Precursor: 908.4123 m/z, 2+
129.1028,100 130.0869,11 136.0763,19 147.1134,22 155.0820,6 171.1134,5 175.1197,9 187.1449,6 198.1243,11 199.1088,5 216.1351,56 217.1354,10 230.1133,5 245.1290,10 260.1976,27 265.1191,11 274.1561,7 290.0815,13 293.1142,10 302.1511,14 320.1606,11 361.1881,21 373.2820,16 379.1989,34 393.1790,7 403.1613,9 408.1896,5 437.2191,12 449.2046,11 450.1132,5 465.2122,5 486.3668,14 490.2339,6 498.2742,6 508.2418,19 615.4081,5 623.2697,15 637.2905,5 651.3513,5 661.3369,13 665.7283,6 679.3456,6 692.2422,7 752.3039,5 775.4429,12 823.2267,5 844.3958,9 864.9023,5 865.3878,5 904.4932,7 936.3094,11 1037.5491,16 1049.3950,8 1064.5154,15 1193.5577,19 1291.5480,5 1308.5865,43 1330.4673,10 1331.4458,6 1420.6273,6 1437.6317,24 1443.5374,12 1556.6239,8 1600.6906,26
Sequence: SKYEN(+0.98)EC(+57.02)EC(+57.02)Q(+0.98)LLLK
Probability: 0.99
Also possible: none
Modifications: deamidation on N5, carbamidomethylation on C7, carbamidomethylation on C9 and deamidation on Q10
Calculated monoisotopic mass: 1814.8067 Da
Protein match: Filensin (BFSP1, Q12934)
Position in protein: 125-138
Taxon: Homo sapiens
Measured neutral mass: 1814.810 Da
Interpreted peaks:
129.10: y1-H2O
130.09: y1-NH3
136.08: imm(Y)
147.11: y1
198.12: b2-H2O
199.11: b2-NH3
216.14: b2
260.20: y2
265.12: internal YE-CO
290.08: internal EC(+57.02)
293.11: internal YE
361.19: b3-H2O
373.28: y3
379.20: b3
450.11: internal C(+57.02)EC(+57.02)
486.37: y4
490.23: b4-H2O
508.24: b4
615.41: y5
623.27: b5
665.73: b10 2+
775.44: y6
864.90: y13 2+
1064.52: y8
1193.56: y9
1291.55: y10-NH3
1308.59: y10
1330.47: b10
1437.63: y11
1443.54: b11
1556.62: b12
1600.69: y12

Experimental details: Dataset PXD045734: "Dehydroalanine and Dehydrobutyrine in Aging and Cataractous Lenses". Source species: Homo sapiens. Proteolysis was carried out with trypsin. MS/MS on Q Exactive, fragmentation by HCD.